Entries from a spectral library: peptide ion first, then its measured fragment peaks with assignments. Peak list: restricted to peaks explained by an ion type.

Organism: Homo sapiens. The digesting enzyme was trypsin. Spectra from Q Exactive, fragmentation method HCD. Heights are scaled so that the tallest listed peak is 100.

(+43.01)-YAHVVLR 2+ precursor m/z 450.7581
[110.072,91] <imm H>
[136.076,54] <imm Y>
[158.092,16] <y(1)-NH3>
[175.119,81] <y(1)>
[179.081,42] <a(1)>
[181.109,10] <internal AH-CO>
[185.165,9] <internal VL-CO>
[199.144,3] <internal VV>
[207.076,21] <b(1)>
[209.104,29] <internal AH>
[209.140,24] <internal HV-CO>
[213.159,7] <internal VL>
[237.135,23] <internal HV>
[271.177,15] <y(2)-NH3>
[288.202,13] <y(2)>
[308.171,8] <internal AHV>
[312.203,89] <y(5) 2+>
[347.721,14] <y(6) 2+>
[387.271,64] <y(3)>
[415.173,7] <b(3)>
[486.340,100] <y(4)>
[623.400,28] <y(5)>
[694.436,12] <y(6)>
Confidence in the match: fairly high, 90%